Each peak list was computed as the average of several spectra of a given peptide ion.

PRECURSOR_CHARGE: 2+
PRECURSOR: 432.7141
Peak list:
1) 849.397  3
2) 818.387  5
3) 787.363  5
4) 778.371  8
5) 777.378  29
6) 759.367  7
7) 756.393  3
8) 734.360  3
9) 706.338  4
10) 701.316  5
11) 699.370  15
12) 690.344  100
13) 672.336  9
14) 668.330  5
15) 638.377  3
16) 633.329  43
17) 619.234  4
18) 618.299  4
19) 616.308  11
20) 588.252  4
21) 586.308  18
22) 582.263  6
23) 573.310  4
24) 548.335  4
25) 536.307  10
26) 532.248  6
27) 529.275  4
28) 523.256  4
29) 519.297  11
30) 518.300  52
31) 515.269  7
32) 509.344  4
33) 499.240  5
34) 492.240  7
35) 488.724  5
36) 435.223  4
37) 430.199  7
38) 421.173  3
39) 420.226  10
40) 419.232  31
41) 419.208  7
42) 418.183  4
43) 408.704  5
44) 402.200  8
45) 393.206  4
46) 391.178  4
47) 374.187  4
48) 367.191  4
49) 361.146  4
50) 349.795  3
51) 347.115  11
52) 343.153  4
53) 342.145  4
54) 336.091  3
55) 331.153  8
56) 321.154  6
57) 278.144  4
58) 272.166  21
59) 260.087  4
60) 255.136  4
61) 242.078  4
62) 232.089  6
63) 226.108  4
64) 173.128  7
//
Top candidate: SSGDVFPR - very high, 99%
Modifications: none; Calculated monoisotopic mass: 863.4137 Da; Residues the ladder does not order: P7-R8
Explained peaks: 272.166 is y2; 419.232 is y3; 518.300 is y4; 633.329 is y5; 690.344 is y6; 777.378 is y7; 232.089 is b3; 347.115 is b4; 255.136 is y2-NH3; 402.200 is y3-NH3; 616.308 is y5-NH3; 672.336 is y6-H2O; 759.367 is y7-H2O; 242.078 is internal SGD-H2O; 260.087 is internal SGD; 519.297 is y4 M+1; 778.371 is y7 M+1

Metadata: Sample species: Zea mays. Fragmented by CID.